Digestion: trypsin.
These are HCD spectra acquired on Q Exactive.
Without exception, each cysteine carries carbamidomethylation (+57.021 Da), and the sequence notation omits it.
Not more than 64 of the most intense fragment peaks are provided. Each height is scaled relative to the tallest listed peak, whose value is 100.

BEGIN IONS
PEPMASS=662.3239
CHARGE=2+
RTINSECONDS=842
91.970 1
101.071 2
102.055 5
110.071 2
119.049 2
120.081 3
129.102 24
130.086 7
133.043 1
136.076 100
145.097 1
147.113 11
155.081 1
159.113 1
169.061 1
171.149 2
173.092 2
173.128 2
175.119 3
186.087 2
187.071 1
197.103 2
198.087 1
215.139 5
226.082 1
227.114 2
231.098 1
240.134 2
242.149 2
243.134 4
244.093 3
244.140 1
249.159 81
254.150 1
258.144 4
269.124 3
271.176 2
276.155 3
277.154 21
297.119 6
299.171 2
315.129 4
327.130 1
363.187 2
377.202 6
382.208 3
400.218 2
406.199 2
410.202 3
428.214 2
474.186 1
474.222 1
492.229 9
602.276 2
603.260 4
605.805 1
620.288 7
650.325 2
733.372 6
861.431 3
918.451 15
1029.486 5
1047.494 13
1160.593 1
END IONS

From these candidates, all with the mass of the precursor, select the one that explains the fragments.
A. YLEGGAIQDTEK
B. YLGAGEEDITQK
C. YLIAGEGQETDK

It's A: YLEGGAIQDTEK. b and y ions matched to peaks: 11 for A, 5 for B and 7 for C.

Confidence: secure
Explained peaks: {"101.071": "imm(Q)", "102.055": "imm(E)", "129.102": "y1-H2O", "130.086": "y1-NH3", "136.076": "imm(Y)", "147.113": "y1", "169.061": "int(EG-H2O)", "186.087": "int(GGA)", "187.071": "int(EG)", "215.139": "int(LE-CO)", "231.098": "int(TE)", "242.149": "int(IQ)", "243.134": "int(LE)", "244.093": "int(QD)", "249.159": "a2", "258.144": "y2-H2O", "276.155": "y2", "277.154": "b2", "299.171": "int(GGAI)", "315.129": "int(EGGA)", "377.202": "y3", "406.199": "b3", "428.214": "int(AIQD)", "474.186": "int(QDTE)", "474.222": "y4-H2O", "492.229": "y4", "602.276": "y5-H2O", "603.260": "y5-NH3", "620.288": "y5", "733.372": "y6", "861.431": "y8", "918.451": "y9", "1029.486": "y10-H2O", "1047.494": "y10"}